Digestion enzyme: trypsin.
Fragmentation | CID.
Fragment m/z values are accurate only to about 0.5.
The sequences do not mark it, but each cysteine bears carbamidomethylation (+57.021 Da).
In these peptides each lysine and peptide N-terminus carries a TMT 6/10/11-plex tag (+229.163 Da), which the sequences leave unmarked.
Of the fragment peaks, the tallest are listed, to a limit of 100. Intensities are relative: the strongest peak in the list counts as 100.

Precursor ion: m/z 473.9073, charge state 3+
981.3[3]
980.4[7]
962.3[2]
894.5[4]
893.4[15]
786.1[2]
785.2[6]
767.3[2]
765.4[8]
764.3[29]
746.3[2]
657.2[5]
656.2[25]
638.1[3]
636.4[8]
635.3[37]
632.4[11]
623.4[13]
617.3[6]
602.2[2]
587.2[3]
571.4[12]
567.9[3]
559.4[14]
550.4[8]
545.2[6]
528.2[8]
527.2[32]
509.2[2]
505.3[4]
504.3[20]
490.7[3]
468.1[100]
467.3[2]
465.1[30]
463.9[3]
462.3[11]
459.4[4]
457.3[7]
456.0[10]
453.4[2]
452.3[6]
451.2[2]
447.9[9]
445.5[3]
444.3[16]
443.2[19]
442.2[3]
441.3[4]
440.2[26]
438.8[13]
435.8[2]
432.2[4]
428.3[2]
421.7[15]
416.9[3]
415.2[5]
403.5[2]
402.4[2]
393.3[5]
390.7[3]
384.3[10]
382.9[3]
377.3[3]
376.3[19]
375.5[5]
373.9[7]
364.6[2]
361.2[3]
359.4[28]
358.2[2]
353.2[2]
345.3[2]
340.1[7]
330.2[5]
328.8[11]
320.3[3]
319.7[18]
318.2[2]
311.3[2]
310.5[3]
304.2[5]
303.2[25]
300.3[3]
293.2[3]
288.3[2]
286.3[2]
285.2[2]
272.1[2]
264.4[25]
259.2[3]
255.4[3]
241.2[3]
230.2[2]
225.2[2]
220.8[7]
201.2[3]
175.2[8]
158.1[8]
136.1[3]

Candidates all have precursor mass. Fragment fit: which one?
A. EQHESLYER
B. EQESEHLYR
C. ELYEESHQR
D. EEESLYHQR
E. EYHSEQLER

C
The b and y ions that match come to 6 for A, 6 for B, 17 for C, 11 for D and 9 for E.

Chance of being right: 99%
Assignments: immonium Y 136.1 | y1 175.2 | y4++ 264.4 | y2 303.2 | y5-H2O++ 319.7 | y5++ 328.8 | y6-H2O++ 384.3 | y6++ 393.3 | y3 440.2 | y3 isotope 441.3 | parent-H2O+++ 468.1 | y4 527.2 | y4 isotope 528.2 | b7-H2O++ 550.4 | b7++ 559.4 | b3-H2O 617.3 | b8++ 623.4 | b3 635.3 | b3 isotope 636.4 | y5 656.2 | y5 isotope 657.2 | b4 764.3 | b4 isotope 765.4 | b5 893.4 | b5 isotope 894.5 | b6 980.4 | b6 isotope 981.3